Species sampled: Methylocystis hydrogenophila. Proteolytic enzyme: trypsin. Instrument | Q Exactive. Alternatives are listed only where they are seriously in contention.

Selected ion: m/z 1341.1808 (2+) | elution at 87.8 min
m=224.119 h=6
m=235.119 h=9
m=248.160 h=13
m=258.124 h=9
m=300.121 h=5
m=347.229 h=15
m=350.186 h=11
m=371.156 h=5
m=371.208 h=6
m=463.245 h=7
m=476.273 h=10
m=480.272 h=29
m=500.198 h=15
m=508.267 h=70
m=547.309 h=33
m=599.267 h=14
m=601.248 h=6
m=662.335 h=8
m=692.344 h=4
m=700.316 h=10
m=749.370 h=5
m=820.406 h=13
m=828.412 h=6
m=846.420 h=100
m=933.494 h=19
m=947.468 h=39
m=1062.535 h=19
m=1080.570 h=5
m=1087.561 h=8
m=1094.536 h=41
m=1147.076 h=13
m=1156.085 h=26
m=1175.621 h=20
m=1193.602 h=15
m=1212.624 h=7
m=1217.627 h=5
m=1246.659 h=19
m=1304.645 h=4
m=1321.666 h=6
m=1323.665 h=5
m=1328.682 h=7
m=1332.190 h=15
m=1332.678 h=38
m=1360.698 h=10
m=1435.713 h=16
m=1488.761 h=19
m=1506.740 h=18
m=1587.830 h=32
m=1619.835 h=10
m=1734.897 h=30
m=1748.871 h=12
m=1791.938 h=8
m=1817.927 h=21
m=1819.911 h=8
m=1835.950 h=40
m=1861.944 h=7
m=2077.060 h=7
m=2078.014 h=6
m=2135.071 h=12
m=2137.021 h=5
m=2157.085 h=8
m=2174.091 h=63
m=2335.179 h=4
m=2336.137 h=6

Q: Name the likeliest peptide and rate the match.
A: WAIHPSQIELANQVFTPSDAEVTK (high)

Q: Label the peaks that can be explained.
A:
- y2, 248.16
- y3, 347.23
- y4, 476.27
- y5, 547.31
- y6, 662.34
- y7, 749.37
- y8, 846.42
- y9, 947.47
- y10, 1094.54
- y11, 1193.60
- y12, 1321.67
- y13, 1435.71
- y14, 1506.74
- y15, 1619.84
- y16, 1748.87
- y17, 1861.94
- y19, 2077.06
- y20, 2174.09
- y20^2, 1087.56
- y21^2, 1156.09
- y22^2, 1212.62
- b2, 258.12
- b3, 371.21
- b4, 508.27
- b6, 692.34
- b7, 820.41
- b8, 933.49
- b9, 1062.54
- b10, 1175.62
- b11, 1246.66
- b12, 1360.70
- b13, 1488.76
- b14, 1587.83
- b15, 1734.90
- b16, 1835.95
- b19, 2135.07
- y8-H2O, 828.41
- y12-NH3, 1304.65
- y20-NH3, 2157.09
- y21-H2O^2, 1147.08
- b16-H2O, 1817.93
- a4, 480.27
- p-H2O^2, 1332.19
- p-NH3^2, 1332.68
- int. HP, 235.12
- int. PSD, 300.12
- int. PSDA, 371.16
- int. PSDAE, 500.20
- int. PSDAEV, 599.27

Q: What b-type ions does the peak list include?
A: b2, b3, b4, b6, b7, b8, b9, b10, b11, b12, b13, b14, b15, b16 and b19.

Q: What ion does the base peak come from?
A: The m/z 846.420 peak is y8, meaning the last 8 residues (PSDAEVTK), charge 1+.